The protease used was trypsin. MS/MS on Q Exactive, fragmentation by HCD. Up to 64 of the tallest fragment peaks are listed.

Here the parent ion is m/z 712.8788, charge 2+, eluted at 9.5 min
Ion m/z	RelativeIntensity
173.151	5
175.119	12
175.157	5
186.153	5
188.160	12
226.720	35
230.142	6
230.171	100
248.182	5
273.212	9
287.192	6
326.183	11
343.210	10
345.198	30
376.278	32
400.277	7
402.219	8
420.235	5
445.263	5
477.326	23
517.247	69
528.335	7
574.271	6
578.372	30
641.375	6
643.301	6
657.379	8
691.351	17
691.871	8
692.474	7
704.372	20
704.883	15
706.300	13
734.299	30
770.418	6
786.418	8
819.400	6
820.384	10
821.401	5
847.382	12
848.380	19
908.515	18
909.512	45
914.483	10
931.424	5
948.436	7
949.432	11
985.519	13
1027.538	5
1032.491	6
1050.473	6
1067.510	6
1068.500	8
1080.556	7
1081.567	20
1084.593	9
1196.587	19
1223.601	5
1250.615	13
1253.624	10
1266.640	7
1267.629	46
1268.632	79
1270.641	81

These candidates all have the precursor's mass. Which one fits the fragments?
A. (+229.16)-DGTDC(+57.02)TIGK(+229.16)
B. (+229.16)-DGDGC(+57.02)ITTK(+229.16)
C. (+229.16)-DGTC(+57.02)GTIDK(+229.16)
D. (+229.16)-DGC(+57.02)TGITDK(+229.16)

Candidate B. Matching the b and y ions to the spectrum gives 4 for A, 12 for B, 4 for C and 4 for D.

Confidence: 90%
Ions assigned: whole tag 230.171, b(1) 345.198, y(1) 376.278, b(2) 402.219, y(2) 477.326, b(3) 517.247, b(4) 574.271, y(3) 578.372, prec-NH3++ 704.372, prec-NH3++ M+1 704.883, a(5) 706.300, b(5) 734.299, a(6) 819.400, b(6) 847.382, y(6) 908.515, b(7) 948.436, y(8) 1080.556